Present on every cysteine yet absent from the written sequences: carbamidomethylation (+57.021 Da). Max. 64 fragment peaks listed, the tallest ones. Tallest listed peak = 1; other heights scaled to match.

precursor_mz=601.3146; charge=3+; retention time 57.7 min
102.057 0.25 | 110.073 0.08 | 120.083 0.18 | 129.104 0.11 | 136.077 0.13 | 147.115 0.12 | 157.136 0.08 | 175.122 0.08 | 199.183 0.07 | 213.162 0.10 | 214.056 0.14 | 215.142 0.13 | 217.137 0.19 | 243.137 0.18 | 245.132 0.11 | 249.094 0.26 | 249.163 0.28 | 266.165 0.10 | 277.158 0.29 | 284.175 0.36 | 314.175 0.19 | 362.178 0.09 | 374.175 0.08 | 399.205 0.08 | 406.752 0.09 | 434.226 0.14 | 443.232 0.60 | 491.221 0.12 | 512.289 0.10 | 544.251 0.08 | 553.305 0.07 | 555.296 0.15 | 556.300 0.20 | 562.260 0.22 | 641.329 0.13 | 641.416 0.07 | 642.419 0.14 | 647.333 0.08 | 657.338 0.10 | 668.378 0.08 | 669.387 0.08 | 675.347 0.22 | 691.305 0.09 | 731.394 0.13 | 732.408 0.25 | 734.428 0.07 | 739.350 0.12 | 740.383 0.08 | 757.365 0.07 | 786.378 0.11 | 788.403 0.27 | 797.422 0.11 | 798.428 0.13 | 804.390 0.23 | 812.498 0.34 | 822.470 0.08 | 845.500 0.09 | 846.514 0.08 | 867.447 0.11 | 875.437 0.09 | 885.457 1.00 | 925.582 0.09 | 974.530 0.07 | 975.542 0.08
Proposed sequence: TM[Oxidation]LEALEIPFEIDHK
Estimated probability: 99%
Lower-ranked matches: nothing close
Molecular formula: C81H128N18O26S | Monoisotopic mass: 1800.8968 Da | Precursor mass error: +14.0 ppm | Explained intensity: 62% | Organism: Carnobacterium maltaromaticum | Measured neutral mass: 1800.922 Da | Order not fixed by the main ion series: T1-M2
Peak assignments: 147.115 y1, 284.175 y2, 399.205 y3, 512.289 y4, 641.329 y5, 788.403 y6, 885.457 y7, 443.232 y7 2+, 249.094 b2, 362.178 b3, 491.221 b4, 562.260 b5, 675.347 b6, 804.390 b7, 129.104 y1-H2O, 266.165 y2-H2O, 867.447 y7-H2O, 434.226 y7-H2O 2+, 555.296 y9-H2O 2+, 544.251 b5-H2O, 657.338 b6-H2O, 786.378 b7-H2O, 215.142 int(LE-CO), 217.137 int(PF-CO), 243.137 int(LE), 245.132 int(PF), 314.175 int(LEA), 374.175 int(PFE), 739.350 int(PFEIDH), 102.057 E immonium, 110.073 H immonium, 120.083 F immonium

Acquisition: Protein digestion was performed with trypsin. The mass spectrometer used was Q Exactive HF-X, with HCD as the fragmentation method.